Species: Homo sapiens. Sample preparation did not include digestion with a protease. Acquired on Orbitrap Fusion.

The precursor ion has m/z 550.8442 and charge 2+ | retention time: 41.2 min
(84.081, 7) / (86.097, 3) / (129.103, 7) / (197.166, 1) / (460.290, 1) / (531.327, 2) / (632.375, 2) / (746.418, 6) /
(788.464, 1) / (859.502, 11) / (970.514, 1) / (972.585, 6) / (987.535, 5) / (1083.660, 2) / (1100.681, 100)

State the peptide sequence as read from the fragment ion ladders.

For the precursor at m/z 550.8442 in charge state 2+, the neutral mass is 1099.674 Da.

Take water plus a proton (19.018) as the start and read the y series from the C-terminus:
y(n) 460.290: +441.272 = residues left unassigned
y(n) 531.327: +71.037 = A
y(n) 632.375: +101.048 = T
y(n) 746.418: +114.043 = N
y(n) 859.502: +113.084 = L/I
y(n) 972.585: +113.083 = L/I
From: last y ion; to: whole peptide (MH+); difference: 128.10 = K

These steps get as far as KLLNTA[441.272], leaving the gaps open. I and L are not distinguished.

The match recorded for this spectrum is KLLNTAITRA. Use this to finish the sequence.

Gap 441.272 -> ITRA (441.270)
The peptide's calculated mass is 1099.671 Da.

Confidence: high
What each peak is: y4 = 460.29, y5 = 531.33, y6 = 632.38, y7 = 746.42, y8 = 859.50, y9 = 972.59, prec = 1100.68, imm(K-NH3) = 84.08, imm(L/I) = 86.10